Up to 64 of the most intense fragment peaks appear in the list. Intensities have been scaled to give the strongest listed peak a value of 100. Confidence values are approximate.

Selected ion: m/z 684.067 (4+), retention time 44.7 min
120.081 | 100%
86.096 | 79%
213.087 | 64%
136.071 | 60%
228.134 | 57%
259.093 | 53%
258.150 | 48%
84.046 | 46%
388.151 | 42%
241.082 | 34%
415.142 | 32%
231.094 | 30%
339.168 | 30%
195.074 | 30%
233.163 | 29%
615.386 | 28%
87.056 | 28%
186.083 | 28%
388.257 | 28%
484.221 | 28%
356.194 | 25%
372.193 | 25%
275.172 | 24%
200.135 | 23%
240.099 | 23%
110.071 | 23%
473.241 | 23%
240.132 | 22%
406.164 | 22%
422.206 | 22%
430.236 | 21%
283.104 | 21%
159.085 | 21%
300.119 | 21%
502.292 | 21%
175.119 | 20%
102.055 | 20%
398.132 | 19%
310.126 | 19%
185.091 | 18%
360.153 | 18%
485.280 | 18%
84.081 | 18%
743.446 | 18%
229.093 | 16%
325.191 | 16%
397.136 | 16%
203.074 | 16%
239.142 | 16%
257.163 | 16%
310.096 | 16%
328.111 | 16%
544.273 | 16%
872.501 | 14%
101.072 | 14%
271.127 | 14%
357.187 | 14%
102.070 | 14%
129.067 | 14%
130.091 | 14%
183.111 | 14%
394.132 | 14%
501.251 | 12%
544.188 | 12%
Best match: EEFLANNPDSDEESANVEQLNIQK
Probability: 90%
Modifications: none; Theoretical neutral mass: 2732.2413 Da; Matched intensity: 49%; Precursor neutral mass: 2732.239 Da; Order taken from the database: L4-V17, Q23-K24
What each peak is: y2 at 275.172, y3 at 388.257, y4 at 502.292, y5 at 615.386, y6 at 743.446, y7 at 872.501, b2 at 259.093, b3 at 406.164, y2-H2O at 257.163, y2-NH3 at 258.150, y4-NH3 at 485.280, b2-H2O at 241.082, b3-H2O at 388.151, a1 at 102.055, a2 at 231.094, internal PDS at 300.119, internal QLN at 356.194, internal SANV at 372.193, internal PDSD at 415.142, internal PDSDE at 544.188, imm. E-H2O at 84.046, imm. K-NH3 at 84.081, imm. L/I at 86.096, imm. N at 87.056, imm. Q at 101.072, imm. F at 120.081

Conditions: Phosphopeptide enrichment by HAMMOC (hydroxy acid-modified metal oxide chromatography) followed by LC-MS/MS; some runs analyse a precipitate fraction. Proteins were cut into peptides with trypsin.